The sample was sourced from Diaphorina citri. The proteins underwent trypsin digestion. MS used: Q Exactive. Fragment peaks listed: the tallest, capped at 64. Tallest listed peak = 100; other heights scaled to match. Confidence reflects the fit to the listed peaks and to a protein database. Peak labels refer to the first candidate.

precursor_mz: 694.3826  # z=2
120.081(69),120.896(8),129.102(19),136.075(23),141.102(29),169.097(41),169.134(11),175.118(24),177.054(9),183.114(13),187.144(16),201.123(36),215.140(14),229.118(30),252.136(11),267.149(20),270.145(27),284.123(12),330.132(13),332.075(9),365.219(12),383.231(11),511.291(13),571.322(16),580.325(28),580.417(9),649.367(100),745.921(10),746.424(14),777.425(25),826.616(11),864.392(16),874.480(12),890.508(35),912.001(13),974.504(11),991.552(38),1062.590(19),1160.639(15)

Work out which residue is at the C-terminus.
R, that is, arginine.

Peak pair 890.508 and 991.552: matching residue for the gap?
Gap 101.044: threonine (T), residue mass 101.048.

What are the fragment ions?
Imm-Y: 136.075
PA-CO internal: 141.102
PA internal: 169.097
y1: 175.118
TL-CO internal: 187.144
a2: 201.123
TL internal: 215.140
b2: 229.118
PAT-H2O internal: 252.136
PAT internal: 270.145
DPA internal: 284.123
PATL internal: 383.231
y10-H2O²⁺: 571.322
y10²⁺: 580.325
y5: 649.367
y6: 777.425
y7: 890.508
y8: 991.552
y9: 1062.590

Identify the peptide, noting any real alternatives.
1) IDPATLQPIYTR (0.99)

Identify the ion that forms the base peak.
The annotation at m/z 649.367 is y5, which stands for the last 5 residues (PIYTR), charge 1+.

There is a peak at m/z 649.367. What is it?
The peak at m/z 649.367 belongs to y5, i.e. the last 5 residues (PIYTR), charge 1+.